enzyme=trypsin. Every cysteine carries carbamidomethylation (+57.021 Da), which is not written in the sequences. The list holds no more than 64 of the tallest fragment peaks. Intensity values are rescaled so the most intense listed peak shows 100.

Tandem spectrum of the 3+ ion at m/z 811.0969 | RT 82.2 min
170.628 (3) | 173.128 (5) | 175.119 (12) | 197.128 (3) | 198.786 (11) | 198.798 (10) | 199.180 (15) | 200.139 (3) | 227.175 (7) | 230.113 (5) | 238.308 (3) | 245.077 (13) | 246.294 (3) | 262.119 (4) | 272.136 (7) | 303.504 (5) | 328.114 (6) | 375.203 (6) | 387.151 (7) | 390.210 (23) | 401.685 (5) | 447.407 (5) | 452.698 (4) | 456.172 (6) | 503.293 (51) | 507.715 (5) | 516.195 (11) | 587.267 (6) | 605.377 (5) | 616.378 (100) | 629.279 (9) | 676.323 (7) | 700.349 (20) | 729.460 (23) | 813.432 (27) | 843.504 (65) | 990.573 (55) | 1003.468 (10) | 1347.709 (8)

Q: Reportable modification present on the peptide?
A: None.

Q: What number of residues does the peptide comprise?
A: Its length is 21 residues.

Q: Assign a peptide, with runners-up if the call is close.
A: LIDETQLPSSDELFNIILTNR (confident, 99%)

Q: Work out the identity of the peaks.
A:
mz,ion
616.38,y5
843.50,y7
990.57,y8
503.29,y4
813.43,b7
390.21,y3
729.46,y6
700.35,b6
199.18,a2
245.08,internal DE
175.12,y1
516.20,internal PSSDE
629.28,internal PSSDEL
387.15,internal PSSD
272.14,y2-NH3
227.18,b2
375.20,internal LFN
230.11,internal TQ
262.12,internal FN

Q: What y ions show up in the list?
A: y1, y3, y4, y5, y6, y7 and y8.

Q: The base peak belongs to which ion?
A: It is y5 at m/z 616.378: the last 5 residues (ILTNR), charge 1+.